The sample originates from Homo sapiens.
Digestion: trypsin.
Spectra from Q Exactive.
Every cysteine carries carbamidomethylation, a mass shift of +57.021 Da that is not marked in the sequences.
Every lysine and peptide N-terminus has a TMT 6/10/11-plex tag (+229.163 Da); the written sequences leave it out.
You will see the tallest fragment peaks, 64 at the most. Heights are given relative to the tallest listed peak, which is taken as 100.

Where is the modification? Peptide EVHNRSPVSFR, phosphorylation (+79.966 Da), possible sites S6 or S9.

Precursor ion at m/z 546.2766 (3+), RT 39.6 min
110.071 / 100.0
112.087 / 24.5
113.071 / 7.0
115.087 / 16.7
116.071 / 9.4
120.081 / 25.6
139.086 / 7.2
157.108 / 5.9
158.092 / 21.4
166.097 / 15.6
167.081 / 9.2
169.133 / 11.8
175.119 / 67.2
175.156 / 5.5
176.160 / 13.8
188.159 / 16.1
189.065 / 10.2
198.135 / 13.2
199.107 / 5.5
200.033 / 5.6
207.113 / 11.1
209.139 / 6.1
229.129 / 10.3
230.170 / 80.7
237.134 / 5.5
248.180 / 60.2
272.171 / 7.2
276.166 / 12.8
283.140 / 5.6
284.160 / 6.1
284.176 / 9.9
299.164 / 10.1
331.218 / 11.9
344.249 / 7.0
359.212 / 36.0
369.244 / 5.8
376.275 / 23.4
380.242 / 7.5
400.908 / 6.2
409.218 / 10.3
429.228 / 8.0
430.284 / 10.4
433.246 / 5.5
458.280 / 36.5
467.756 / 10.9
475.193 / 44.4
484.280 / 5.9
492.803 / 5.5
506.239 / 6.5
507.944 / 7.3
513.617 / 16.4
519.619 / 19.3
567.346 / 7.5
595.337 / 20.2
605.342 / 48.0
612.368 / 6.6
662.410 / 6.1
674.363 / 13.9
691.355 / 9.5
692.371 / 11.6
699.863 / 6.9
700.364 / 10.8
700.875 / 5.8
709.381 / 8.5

Compatible with y3 at 409.218 and y5 at 605.342: S6. Not compatible: S9. Modified at S6: EVHNRS(+79.97)PVSFR.

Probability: 0.99
Assignments:
175.119 y1 +R
409.218 y3 +SF
605.342 y5 +PV
359.212 b1 +E
458.280 b2 +V
595.337 b3 +H
709.381 b4 +N
433.246 b5(2+) +R
157.108 y1-H2O
158.092 y1-NH3
674.363 y6-H3PO4
467.756 b6-H3PO4(2+)
331.218 a1
430.284 a2
567.346 a3
513.617 precursor-H3PO4(3+)
209.139 internal VH-CO
237.134 internal VH
284.160 internal PVS
110.071 Imm-H
112.087 Imm-R-NH3
120.081 Imm-F
230.170 intact tag